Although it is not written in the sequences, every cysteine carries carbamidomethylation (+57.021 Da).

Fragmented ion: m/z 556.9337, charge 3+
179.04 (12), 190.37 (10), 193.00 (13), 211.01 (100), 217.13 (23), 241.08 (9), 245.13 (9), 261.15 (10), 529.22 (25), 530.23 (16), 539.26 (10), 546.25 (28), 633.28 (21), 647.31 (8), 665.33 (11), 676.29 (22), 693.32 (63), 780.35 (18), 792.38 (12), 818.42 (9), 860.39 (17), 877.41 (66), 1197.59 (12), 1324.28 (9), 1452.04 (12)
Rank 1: KSTDNFVPFEENNK
Probability: 90%
Modified residues: none; Elemental formula: C73H109N19O26; Backbone bonds with an ion: 6 of 13; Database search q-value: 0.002; Observed mass: 1667.779 Da
Ion assignments:
261.15,y2
633.28,y5
780.35,y6
877.41,y7
546.25,b5
693.32,b6
792.38,b7
860.39,y7-NH3
529.22,b5-NH3
676.29,b6-NH3
665.33,a6
217.13,int(PF-CO)
245.13,int(PF)

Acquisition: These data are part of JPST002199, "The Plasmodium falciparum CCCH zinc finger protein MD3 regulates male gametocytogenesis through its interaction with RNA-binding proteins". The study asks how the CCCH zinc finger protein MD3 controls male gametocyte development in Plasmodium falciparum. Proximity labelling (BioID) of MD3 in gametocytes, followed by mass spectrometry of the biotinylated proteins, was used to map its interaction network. Recorded for this sample: organism: Plasmodium falciparum. Protease for the digest: trypsin. Ion dissociation was performed by HCD.